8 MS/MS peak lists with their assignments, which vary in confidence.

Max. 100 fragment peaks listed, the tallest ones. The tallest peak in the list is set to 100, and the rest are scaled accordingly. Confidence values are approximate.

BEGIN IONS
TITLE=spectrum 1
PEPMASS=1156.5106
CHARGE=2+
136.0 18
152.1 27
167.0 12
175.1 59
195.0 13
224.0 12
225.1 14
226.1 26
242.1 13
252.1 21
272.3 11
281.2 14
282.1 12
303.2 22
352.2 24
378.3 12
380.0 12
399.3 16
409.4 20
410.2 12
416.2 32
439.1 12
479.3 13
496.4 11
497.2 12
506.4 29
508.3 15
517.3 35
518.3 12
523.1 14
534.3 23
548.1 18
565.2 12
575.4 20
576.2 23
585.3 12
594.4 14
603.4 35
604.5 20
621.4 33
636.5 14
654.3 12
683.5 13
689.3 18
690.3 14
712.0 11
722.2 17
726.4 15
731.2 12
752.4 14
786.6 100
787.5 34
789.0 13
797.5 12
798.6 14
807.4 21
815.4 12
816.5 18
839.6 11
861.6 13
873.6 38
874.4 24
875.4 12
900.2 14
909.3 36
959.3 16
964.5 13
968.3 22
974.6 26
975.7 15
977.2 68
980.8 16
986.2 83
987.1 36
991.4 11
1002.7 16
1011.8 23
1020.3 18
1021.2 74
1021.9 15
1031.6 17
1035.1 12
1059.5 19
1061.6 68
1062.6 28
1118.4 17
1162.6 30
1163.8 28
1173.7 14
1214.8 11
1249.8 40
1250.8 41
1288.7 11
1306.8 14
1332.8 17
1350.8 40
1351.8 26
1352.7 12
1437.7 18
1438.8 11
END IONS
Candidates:
* SSS[+79.9663]PGAGGGHSTSTSTSPATTLQR (60%)
* S[+79.9663]SSPGAGGGHSTSTSTSPATTLQR (25%)
* SS[+79.9663]SPGAGGGHSTSTSTSPATTLQR (10%)
The fragments leave the site open.
Marked peaks for the leading candidate: 175.1 = y1 or b2 | 303.2 = y2 | 399.3 = y3-NH3 | 416.2 = y3 | 439.1 = b4 | 517.3 = y4 | 518.3 = y4 iso1 | 689.3 = y6 | 786.6 = y7 | 787.5 = y7 iso1 | 816.5 = y16++ | 873.6 = y8 | 874.4 = y8 iso1 | 909.3 = y19++ | 974.6 = y9 | 975.7 = y9 iso1 | 986.2 = y21++ | 1061.6 = y10 | 1062.6 = y10 iso1 | 1162.6 = y11 | 1249.8 = y12 | 1350.8 = y13 | 1351.8 = y13 iso1 | 1437.7 = y14 | 1438.8 = y14 iso1

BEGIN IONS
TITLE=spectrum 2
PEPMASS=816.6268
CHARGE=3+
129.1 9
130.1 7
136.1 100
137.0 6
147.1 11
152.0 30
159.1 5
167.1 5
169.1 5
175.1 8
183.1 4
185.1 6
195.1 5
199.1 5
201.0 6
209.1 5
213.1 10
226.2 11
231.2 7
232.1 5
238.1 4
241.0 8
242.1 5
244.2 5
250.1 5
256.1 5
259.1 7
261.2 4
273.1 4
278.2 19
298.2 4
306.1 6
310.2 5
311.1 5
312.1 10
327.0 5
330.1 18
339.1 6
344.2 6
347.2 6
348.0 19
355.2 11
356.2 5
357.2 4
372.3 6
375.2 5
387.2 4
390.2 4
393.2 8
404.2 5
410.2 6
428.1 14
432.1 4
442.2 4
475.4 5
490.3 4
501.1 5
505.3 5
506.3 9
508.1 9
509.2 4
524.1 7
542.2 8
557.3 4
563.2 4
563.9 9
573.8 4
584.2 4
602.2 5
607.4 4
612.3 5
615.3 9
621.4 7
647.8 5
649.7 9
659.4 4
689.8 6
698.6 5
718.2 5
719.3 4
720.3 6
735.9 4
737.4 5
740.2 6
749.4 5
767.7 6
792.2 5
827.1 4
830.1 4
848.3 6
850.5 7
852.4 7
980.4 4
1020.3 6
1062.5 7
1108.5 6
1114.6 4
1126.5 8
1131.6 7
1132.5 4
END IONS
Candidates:
* EENQTGPT[+79.9663]TT[+79.9663]PS[+79.9663]DTQDLDMK (40%)
* EENQTGPTT[+79.9663]T[+79.9663]PS[+79.9663]DTQDLDMK (25%)
* EENQTGPT[+79.9663]T[+79.9663]TPS[+79.9663]DTQDLDMK (25%)
The fragments leave the site open.
Marked peaks for the leading candidate: 129.1 = y1-H2O | 147.1 = y1 | 231.2 = a2 | 259.1 = b2 | 261.2 = y2-NH3 | 278.2 = y2 | 330.1 = b6++ | 355.2 = b3-H2O | 393.2 = y3 | 501.1 = b4 | 506.3 = y4 | 584.2 = b5-H2O | 602.2 = b5 | 615.3 = y10++ | 621.4 = y5 | 649.7 = b11-H2O++ | 749.4 = y6 | 850.5 = y7

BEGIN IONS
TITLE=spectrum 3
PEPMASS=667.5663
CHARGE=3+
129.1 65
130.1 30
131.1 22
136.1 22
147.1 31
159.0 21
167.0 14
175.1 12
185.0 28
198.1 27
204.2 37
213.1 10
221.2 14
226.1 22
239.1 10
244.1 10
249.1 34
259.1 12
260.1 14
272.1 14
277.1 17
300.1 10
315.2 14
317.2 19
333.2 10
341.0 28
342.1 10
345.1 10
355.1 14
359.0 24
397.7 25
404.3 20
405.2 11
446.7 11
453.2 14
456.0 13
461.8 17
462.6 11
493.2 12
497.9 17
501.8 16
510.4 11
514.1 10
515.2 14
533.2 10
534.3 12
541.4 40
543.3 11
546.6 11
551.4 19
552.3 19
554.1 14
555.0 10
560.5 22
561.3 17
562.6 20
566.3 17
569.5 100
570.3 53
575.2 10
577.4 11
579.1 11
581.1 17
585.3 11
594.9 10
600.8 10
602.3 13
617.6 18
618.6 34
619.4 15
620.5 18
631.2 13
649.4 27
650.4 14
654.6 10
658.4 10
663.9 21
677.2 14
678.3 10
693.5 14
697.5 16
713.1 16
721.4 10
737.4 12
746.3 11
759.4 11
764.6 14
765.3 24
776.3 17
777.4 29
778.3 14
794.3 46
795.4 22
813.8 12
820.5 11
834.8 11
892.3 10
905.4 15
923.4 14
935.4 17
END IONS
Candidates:
* M[+15.9949]ESDSDSDKS[+79.9663]S[+79.9663]DHSGLK (85%)
Marked peaks: 129.1 = y1-H2O | 147.1 = y1 | 249.1 = a2 | 260.1 = y2 | 277.1 = b2 | 317.2 = y3 | 404.3 = y4 | 541.4 = y5 | 566.3 = b5 | 618.6 = y16+++

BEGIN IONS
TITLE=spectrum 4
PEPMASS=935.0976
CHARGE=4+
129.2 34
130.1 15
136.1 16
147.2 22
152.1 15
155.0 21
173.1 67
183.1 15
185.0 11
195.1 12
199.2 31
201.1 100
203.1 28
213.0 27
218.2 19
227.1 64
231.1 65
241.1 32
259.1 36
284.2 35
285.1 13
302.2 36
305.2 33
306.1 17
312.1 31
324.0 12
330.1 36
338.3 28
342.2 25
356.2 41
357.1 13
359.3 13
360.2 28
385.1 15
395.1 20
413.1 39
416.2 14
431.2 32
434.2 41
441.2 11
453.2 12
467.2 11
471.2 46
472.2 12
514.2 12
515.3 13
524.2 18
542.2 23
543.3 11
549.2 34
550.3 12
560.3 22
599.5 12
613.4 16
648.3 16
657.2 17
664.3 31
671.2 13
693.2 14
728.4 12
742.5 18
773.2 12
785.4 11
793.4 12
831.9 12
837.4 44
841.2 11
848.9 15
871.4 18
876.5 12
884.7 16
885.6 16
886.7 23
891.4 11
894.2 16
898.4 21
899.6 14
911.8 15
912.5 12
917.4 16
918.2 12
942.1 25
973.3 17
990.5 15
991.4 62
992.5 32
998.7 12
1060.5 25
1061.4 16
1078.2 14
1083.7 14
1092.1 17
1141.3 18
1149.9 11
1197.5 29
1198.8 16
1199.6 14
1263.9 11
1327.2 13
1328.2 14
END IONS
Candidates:
* AETEEAEEPEEDGEDNAS[+79.9663]GSASKHS[+79.9663]PTEDDESAK (70%)
* AETEEAEEPEEDGEDNASGS[+79.9663]ASKHS[+79.9663]PTEDDESAK (20%)
The fragments leave the site open.
Marked peaks for the leading candidate: 129.2 = y1-H2O | 147.2 = y1 | 173.1 = a2 | 183.1 = b2-H2O | 201.1 = b2 | 218.2 = y2 | 284.2 = b3-H2O | 302.2 = b3 | 305.2 = y3 | 431.2 = b4 | 434.2 = y4 | 542.2 = b5-H2O | 543.3 = b5-H2O iso1 | 549.2 = y5 | 550.3 = y5 iso1 | 560.3 = b5 | 648.3 = y11++ | 664.3 = y6 | 793.4 = y7 | 990.5 = y19-H3PO4++ | 991.4 = y9 | 992.5 = y9 iso1 | 1060.5 = y10-H3PO4 | 1061.4 = y10-H3PO4 iso1 | 1197.5 = y11-H3PO4

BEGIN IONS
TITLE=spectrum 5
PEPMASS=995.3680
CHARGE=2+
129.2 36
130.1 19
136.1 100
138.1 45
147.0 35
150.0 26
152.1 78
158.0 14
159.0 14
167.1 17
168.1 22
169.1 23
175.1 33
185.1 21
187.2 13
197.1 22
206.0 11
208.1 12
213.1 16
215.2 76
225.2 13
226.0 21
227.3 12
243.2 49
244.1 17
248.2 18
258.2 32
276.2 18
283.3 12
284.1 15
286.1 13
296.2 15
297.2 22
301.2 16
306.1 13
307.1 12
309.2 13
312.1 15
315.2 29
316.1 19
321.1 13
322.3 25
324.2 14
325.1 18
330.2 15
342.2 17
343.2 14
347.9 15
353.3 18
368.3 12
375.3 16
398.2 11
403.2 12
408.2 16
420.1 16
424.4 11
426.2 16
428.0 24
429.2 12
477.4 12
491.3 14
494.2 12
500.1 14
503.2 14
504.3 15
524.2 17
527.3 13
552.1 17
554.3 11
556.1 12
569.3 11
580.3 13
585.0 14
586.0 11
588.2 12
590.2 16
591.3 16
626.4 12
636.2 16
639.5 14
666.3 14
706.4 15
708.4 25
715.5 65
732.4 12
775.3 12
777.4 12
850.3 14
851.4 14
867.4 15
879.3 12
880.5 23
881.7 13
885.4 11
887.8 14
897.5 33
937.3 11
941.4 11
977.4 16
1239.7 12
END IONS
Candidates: no confident match

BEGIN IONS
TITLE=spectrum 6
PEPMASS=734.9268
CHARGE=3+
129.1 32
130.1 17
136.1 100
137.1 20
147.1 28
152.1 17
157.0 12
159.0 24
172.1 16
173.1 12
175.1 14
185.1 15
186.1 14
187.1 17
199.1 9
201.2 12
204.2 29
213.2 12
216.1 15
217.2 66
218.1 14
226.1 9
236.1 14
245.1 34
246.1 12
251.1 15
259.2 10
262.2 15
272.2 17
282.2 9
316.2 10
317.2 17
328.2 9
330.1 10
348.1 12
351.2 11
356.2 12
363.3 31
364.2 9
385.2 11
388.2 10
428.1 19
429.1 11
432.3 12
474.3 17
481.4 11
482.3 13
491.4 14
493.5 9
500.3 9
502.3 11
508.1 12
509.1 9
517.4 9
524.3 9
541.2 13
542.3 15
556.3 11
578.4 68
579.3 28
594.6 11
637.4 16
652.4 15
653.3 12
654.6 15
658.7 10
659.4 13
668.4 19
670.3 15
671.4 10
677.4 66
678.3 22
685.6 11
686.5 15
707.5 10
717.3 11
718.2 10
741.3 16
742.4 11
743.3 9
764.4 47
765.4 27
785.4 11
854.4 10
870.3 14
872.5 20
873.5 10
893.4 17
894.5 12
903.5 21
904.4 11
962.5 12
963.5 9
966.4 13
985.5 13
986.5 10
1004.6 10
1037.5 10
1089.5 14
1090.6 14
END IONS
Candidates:
* MLAES[+79.9663]DDS[+79.9663]GDEESVSQTDK (99%)
Marked peaks: 129.1 = y1-H2O | 147.1 = y1 | 217.2 = a2 | 245.1 = b2 | 262.2 = y2 | 316.2 = b3 | 363.3 = y3 | 364.2 = y3 iso1 | 474.3 = y4-NH3 | 491.4 = y4 | 542.3 = b10-H3PO4++ | 578.4 = y5 | 579.3 = y5 iso1 | 677.4 = y6 | 678.3 = y6 iso1 | 764.4 = y7 | 765.4 = y7 iso1 | 893.4 = y8 | 894.5 = y8 iso1

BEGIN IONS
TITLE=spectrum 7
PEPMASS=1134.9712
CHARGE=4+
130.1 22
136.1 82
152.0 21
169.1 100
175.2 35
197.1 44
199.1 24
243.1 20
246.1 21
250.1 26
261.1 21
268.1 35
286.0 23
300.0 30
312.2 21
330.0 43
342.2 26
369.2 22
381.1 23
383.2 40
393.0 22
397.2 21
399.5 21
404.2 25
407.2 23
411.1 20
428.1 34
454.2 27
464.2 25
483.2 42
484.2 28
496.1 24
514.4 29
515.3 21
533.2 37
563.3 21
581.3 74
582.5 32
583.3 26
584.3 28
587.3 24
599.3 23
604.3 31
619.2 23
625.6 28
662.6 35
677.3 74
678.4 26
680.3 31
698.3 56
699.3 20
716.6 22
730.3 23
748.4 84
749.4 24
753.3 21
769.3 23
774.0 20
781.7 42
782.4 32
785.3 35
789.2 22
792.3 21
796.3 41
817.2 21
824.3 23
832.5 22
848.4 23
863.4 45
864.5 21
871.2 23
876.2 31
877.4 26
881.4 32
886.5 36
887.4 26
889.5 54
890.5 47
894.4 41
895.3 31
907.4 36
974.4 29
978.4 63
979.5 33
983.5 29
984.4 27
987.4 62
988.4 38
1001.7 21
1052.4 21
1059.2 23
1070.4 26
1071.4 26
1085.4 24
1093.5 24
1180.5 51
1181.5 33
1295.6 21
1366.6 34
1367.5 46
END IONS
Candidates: not identified

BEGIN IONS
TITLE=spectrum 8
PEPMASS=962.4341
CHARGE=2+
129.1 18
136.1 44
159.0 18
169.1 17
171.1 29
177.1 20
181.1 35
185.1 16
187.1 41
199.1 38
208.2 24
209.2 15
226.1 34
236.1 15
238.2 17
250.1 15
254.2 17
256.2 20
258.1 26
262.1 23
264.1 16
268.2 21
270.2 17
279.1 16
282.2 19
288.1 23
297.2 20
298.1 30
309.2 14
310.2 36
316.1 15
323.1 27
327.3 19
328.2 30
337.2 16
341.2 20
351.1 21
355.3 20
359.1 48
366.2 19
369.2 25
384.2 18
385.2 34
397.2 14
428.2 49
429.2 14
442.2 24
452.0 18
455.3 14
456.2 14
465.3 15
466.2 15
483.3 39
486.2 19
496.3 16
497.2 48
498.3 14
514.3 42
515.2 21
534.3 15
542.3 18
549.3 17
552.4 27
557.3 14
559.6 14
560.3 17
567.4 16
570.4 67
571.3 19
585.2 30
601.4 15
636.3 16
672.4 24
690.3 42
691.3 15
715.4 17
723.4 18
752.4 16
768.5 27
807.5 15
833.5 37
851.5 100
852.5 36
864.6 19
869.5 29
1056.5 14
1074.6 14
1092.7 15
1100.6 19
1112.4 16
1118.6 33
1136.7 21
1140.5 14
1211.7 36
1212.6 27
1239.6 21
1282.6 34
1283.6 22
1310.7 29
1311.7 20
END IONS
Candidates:
* KPASVSPTTPTS[+79.9663]PTEGEAS (90%)
* KPASVSPTTPT[+79.9663]SPTEGEAS (10%)
The fragments leave the site open.
Marked peaks for the leading candidate: 159.0 = y2-H2O | 177.1 = y2 | 208.2 = b2-H2O | 226.1 = b2 | 279.1 = b3-H2O | 288.1 = y3-H2O | 297.2 = b3 | 366.2 = b4-H2O | 384.2 = b4 | 455.3 = a5 | 465.3 = b5-H2O | 483.3 = b5 | 542.3 = a6 | 552.4 = b6-H2O | 570.4 = b6 | 571.3 = b6 iso1 | 690.3 = y7 | 691.3 = y7 iso1 | 768.5 = b8 | 851.5 = b9-H2O | 852.5 = b9-H2O iso1 | 869.5 = b9 | 1136.7 = b12-H3PO4

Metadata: The sample originates from Mus musculus. MS instrument: Orbitrap Fusion Lumos. Expect fragment mass errors of up to 0.5 m/z.